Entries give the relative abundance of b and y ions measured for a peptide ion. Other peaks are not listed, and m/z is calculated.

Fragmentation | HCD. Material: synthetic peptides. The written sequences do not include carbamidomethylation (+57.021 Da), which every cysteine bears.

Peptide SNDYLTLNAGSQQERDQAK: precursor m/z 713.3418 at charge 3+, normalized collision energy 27
147.1128	2	y1
202.0822	18	b2
218.1499	1	y2
317.1092	32	b3
346.2085	3	y3
461.2354	1	y4
480.1725	9	b4
545.2678	1	y9 2+
573.7785	7	y10 2+
593.2566	5	b5
609.2971	7	y11 2+
617.3365	2	y5
666.3185	28	y12 2+
694.3043	2	b6
722.8606	33	y13 2+
746.3792	1	y6
773.3844	100	y14 2+
807.3883	1	b7
829.9265	72	y15 2+
874.4377	1	y7
911.4581	30	y16 2+
968.9716	39	y17 2+
996.4563	1	b18 2+
1025.9930	1	y18 2+
1089.5283	1	y9
1146.5498	3	y10
1217.5869	2	y11
1331.6299	1	y12

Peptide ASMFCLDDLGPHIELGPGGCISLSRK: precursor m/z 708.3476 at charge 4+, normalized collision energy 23
147.1128	3	y1
159.0764	10	b2
290.1169	17	b3
295.6847	2	y5 2+
437.1853	20	b4
460.7527	2	y8 2+
503.3300	2	y4
537.7899	3	y10 2+
566.3006	4	y11 2+
574.3103	7	y16 3+
590.3621	5	y5
593.3174	20	y17 3+
597.2159	7	b5
622.8427	2	y12 2+
631.0121	26	y18 3+
687.3639	6	y13 2+
707.6968	57	y20 3+
710.3000	4	b6
743.9059	2	y14 2+
745.3914	53	y21 3+
798.7350	100	y22 3+
847.7578	86	y23 3+
889.4725	7	y17 2+
891.4380	11	y24 3+
920.4486	4	y25 3+
946.0145	3	y18 2+
1061.0415	6	y20 2+
1117.5835	3	y21 2+

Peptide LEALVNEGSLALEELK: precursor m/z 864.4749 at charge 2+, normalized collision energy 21
147.1128	9	y1
243.1339	19	b2
260.1969	10	y2
314.1711	47	b3
389.2395	11	y3
427.2551	42	b4
518.2820	20	y4
526.3235	48	b5
601.8168	2	y11 2+
631.3661	17	y5
640.3665	7	b6
651.3510	4	y12 2+
702.4033	19	y6
707.8930	8	y13 2+
743.4116	35	y14 2+
769.4091	19	b7
807.9329	5	y15 2+
815.4873	11	y7
826.4305	4	b8
902.5193	11	y8
913.4625	3	b9
959.5408	59	y9
1026.5466	5	b10
1088.5834	24	y10
1097.5837	6	b11
1202.6263	100	y11
1210.6677	4	b12
1301.6947	46	y12
1339.7103	6	b13
1414.7788	10	y13
1468.7529	4	b14
1485.8159	9	y14
1581.8370	2	b15

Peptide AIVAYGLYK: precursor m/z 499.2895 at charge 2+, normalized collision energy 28
147.1128	5	y1
185.1284	47	b2
284.1969	13	b3
310.1761	16	y2
322.1761	2	y5 2+
355.2340	4	b4
407.2289	4	y7 2+
423.2602	3	y3
480.2816	13	y4
575.3188	1	b6
643.3450	38	y5
688.4028	1	b7
714.3821	57	y6
813.4505	100	y7
926.5346	1	y8

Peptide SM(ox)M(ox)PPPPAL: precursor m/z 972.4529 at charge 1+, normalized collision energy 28
235.0747	4	b2
300.1918	1	y3
382.1101	6	b3
397.2445	14	y4
479.1629	6	b4
494.2973	19	y5
576.2156	5	b5
591.3501	100	y6
673.2684	3	b6
738.3855	5	y7
841.3583	5	b8

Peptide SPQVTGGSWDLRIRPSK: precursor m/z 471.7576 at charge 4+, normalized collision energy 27
147.1128	9	y1
185.0921	15	b2
290.5275	13	y7 3+
313.1506	8	b3
328.8698	1	y8 3+
390.8962	6	y9 3+
412.2191	19	b4
419.9069	10	y10 3+
435.2876	25	y7 2+
438.9141	12	y11 3+
457.9212	17	y12 3+
491.6038	29	y13 3+
492.8011	14	y8 2+
513.2667	3	b5
518.6110	4	b14 3+
524.6266	4	y14 3+
550.9619	3	b15 3+
567.3128	5	y15 3+
570.2882	3	b6
579.9725	5	b16 3+
585.8408	29	y9 2+
599.6637	5	y16 3+
627.3097	4	b7
629.3568	20	y10 2+
657.8675	32	y11 2+
686.3782	100	y12 2+
714.3417	2	b8
736.9020	45	y13 2+
786.4363	6	y14 2+

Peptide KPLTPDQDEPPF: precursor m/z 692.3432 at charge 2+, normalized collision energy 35
166.0863	3	y1
226.1550	4	b2
263.1390	82	y2
326.6869	1	b6 2+
339.2391	6	b3
360.1918	100	y3
390.7162	1	b7 2+
440.2867	20	b4
448.2296	2	b8 2+
512.7509	1	b9 2+
537.3395	2	b5
561.2773	1	b10 2+
652.3665	5	b6
780.4250	3	b7
895.4520	9	b8
944.3996	1	y8
1024.4945	20	b9
1121.5474	1	b10